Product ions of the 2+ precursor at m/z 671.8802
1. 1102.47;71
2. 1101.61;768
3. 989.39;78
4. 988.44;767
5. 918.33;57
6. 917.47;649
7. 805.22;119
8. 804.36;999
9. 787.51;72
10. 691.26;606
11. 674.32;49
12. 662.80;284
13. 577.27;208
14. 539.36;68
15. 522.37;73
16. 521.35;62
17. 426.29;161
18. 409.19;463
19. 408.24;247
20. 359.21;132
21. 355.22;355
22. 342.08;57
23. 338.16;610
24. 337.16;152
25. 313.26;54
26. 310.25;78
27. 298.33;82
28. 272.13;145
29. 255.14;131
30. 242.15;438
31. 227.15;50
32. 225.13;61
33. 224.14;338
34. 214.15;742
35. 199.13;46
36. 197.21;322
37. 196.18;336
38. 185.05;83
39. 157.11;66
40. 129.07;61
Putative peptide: QLLAILNSMSPR (0.99)
Chemical formula: C58H103N17O17S
Calculated mass: 1341.7439 Da
Precursor error: +1.5 ppm
Matched intensity: 88%
From protein: Uncharacterized protein (SPN3US_0022, G5DEB5)
Residues: 415-426
Organism: Salmonella phage
Measured neutral mass: 1341.746 Da
Fragment ions:
1. 1102.47;71 <y10 isotope>
2. 1101.61;768 <y10>
3. 989.39;78 <y9 isotope>
4. 988.44;767 <y9>
5. 918.33;57 <y8 isotope>
6. 917.47;649 <y8>
7. 805.22;119 <y7 isotope>
8. 804.36;999 <y7>
9. 787.51;72 <y7-NH3>
10. 691.26;606 <y6>
11. 674.32;49 <y6-NH3>
12. 662.80;284 <parent-H2O 2+>
13. 577.27;208 <y5>
14. 539.36;68 <b5>
15. 522.37;73 <b5-NH3>
16. 521.35;62 <b5-H2O>
17. 426.29;161 <b4>
18. 409.19;463 <b4-NH3>
19. 408.24;247 <b4-H2O>
20. 359.21;132 <y3>
21. 355.22;355 <b3>
22. 342.08;57 <y3-NH3>
23. 338.16;610 <b3-NH3>
24. 337.16;152 <b3-H2O>
25. 313.26;54 <unknown>
26. 310.25;78 <unknown>
27. 298.33;82 <unknown>
28. 272.13;145 <y2>
29. 255.14;131 <y2-NH3>
30. 242.15;438 <b2>
31. 227.15;50 <unknown>
32. 225.13;61 <unknown>
33. 224.14;338 <b2-H2O>
34. 214.15;742 <a2>
35. 199.13;46 <unknown>
36. 197.21;322 <unknown>
37. 196.18;336 <unknown>
38. 185.05;83 <unknown>
39. 157.11;66 <y1-H2O>
40. 129.07;61 <unknown>

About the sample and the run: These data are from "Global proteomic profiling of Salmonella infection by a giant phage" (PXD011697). Taxon: Salmonella phage SPN3US. Recorded for this sample: material: cells; medium: M9CA medium with glucose. The proteins were cleaved with trypsin. Tandem mass spectra were obtained on Orbitrap Fusion Lumos. The fragment scans are low resolution (about ±0.5 m/z).